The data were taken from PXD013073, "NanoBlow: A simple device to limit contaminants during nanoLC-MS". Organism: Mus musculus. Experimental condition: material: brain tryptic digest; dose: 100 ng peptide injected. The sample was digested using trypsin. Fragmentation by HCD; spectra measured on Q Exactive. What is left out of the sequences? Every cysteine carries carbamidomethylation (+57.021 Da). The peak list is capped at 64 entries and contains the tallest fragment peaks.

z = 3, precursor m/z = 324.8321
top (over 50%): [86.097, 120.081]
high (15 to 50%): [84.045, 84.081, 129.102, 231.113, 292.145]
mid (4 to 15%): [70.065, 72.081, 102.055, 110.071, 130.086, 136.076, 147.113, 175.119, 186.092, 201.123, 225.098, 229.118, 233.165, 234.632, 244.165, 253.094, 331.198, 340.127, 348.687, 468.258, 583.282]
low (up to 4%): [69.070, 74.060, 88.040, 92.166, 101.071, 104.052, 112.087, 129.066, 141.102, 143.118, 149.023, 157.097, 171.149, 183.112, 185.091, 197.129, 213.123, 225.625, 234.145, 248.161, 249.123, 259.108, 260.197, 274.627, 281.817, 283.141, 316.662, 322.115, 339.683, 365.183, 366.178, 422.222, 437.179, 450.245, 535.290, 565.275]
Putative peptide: EFIDHSPK
Probability correct: 99%
PTMs: none
Molecular formula: C44H65N11O14
Calculated mass: 971.4712 Da
Protein's organism: Mus musculus
Precursor neutral mass: 971.474 Da
Order taken from the database: none
Peaks accounted for:
86.097 → L/I immonium
120.081 → F immonium
84.045 → E-H2O immonium
84.081 → K-NH3 immonium
292.145 → y5(2+)
129.102 → y1-H2O
147.113 → y1
348.687 → y6(2+)
70.065 → P immonium
130.086 → y1-NH3
110.071 → H immonium
234.632 → y4(2+)
583.282 → y5
244.165 → y2
253.094 → int. DH
331.198 → y3
201.123 → int. ID-CO
225.098 → int. HS
102.055 → a1
468.258 → y4
340.127 → int. DHS
229.118 → int. ID
339.683 → y6-H2O(2+)
283.141 → y5-H2O(2+)
450.245 → y4-H2O
422.222 → y7(2+)
74.060 → y1(2+)
322.115 → int. DHS-H2O
88.040 → D immonium
281.817 → y7(3+)
225.625 → y4-H2O(2+)
366.178 → int. IDH
249.123 → a2
565.275 → y5-H2O
157.097 → y3-H2O(2+)
437.179 → int. DHSP
185.091 → int. SP
259.108 → b2-H2O